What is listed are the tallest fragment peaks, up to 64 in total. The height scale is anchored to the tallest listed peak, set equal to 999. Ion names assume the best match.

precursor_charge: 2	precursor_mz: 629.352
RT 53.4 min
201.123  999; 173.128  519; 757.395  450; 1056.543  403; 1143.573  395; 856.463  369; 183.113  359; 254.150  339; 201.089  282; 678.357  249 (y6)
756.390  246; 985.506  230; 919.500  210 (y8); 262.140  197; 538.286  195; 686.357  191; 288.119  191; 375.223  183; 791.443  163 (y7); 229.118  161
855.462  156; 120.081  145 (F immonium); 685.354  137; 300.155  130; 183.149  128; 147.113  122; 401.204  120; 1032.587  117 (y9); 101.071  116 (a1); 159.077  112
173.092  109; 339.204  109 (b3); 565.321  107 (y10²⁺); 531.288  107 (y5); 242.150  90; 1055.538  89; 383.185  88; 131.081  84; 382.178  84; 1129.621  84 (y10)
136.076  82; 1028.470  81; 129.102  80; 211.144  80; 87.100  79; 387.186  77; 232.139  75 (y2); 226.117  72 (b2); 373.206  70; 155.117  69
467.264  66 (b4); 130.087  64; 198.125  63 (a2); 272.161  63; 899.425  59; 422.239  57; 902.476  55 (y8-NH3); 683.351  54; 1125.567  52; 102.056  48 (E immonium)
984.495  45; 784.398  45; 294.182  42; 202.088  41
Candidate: [+57.0215]-APIQIFGIEGR
Probability correct: 85%
Monoisotopic mass: 1256.6877 Da
Taxon: Psylliodes chrysocephalus

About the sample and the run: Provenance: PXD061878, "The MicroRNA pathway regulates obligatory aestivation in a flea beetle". Sample: Psylliodes chrysocephalus. Conditions of this sample: material: whole body, adult females (pool of 4). Digest: trypsin. Run on Q Exactive, fragmented with HCD.